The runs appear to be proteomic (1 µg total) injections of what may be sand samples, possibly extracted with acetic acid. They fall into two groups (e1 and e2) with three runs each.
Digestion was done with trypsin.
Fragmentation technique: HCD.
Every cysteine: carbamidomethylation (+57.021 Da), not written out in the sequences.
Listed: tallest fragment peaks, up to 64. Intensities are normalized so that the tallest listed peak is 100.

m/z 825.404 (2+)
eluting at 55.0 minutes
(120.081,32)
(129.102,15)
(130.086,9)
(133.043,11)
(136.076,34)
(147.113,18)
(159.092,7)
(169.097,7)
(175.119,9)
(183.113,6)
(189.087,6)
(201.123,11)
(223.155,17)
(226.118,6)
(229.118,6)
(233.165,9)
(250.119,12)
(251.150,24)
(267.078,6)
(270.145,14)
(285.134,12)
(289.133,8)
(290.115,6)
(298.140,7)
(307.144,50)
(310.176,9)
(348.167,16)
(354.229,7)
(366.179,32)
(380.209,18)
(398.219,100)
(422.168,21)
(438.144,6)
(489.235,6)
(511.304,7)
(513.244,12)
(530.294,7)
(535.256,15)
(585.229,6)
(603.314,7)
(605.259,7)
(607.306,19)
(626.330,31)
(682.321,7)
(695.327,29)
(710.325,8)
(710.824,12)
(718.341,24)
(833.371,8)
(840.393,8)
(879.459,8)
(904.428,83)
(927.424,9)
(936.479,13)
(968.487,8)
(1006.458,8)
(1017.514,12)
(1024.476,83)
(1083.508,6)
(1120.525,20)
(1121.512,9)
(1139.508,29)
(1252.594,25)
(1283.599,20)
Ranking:
#1 LFHLDPSGTFIDCK: 99%
Modifications: only the fixed ones; Formula: C75H112N18O22S; Calculated mass: 1648.7919 Da; Precursor neutral mass: 1648.793 Da; Residues whose order the peaks leave open: L1-F2, G8-T9
Ions assigned: 147.113 = y1, 307.144 = y2, 422.168 = y3, 535.256 = y4, 682.321 = y5, 840.393 = y7, 927.424 = y8, 1024.476 = y9, 1139.508 = y10, 1252.594 = y11, 695.327 = y12^2+, 398.219 = b3, 511.304 = b4, 626.330 = b5, 968.487 = b9, 129.102 = y1-H2O, 130.086 = y1-NH3, 289.133 = y2-H2O, 290.115 = y2-NH3, 1006.458 = y9-H2O, 380.209 = b3-H2O, 233.165 = a2, 201.123 = internal-LD-CO, 223.155 = internal-HL-CO, 229.118 = internal-LD, 251.150 = internal-HL, 285.134 = internal-FH, 366.179 = internal-HLD, 513.244 = internal-FHLD, 603.314 = internal-PSGTFI, 120.081 = imm(F), 133.043 = imm(C(cam))